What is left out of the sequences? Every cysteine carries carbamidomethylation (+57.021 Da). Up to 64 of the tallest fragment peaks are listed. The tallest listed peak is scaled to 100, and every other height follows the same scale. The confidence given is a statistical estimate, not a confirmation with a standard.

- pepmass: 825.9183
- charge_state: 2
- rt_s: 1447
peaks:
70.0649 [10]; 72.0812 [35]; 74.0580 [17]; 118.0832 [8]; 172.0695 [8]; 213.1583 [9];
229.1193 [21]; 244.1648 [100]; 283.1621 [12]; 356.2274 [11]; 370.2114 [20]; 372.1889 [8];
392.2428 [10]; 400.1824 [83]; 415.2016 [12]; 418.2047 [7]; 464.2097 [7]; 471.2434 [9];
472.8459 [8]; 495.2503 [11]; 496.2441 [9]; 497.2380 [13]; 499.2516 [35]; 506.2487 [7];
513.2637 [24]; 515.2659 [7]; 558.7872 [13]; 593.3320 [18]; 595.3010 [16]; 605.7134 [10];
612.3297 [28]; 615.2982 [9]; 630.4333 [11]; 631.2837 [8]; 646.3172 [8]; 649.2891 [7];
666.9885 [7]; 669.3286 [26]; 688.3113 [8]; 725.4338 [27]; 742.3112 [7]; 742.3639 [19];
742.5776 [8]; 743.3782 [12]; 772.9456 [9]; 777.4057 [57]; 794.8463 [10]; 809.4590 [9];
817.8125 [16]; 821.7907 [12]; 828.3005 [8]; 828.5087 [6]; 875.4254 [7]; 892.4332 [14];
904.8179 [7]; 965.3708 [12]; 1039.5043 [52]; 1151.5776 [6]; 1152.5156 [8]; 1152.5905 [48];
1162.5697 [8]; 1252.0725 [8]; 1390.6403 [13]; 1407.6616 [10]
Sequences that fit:
  VEGNVIFDPSSYVPK (99%)
Molecular formula: C76H115N17O24
Intensity explained: 56%
Backbone bonds with an ion: 8 of 14
Observed mass: 1649.822 Da
Residues whose order the peaks leave open: V1-E2, G3-N4, P9-S10, S11-V13, P14-K15
Peak assignments: immonium P (70.0649); immonium V (72.0812); int GN (172.0695); int VI (213.1583); b2 (229.1193); y2 (244.1648); a4 (372.1889); b4 (400.1824); b5 (499.2516); y5 (593.3320); b6-NH3 (595.3010); b6 (612.3297); b7-NH3 (742.3639); y7 (777.4057); y8-NH3 (875.4254); y8 (892.4332); y9 (1039.5043); y10 (1152.5905); b13-NH3 (1390.6403); b13 (1407.6616)

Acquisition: Digestion: trypsin. Fragmentation was carried out by CID.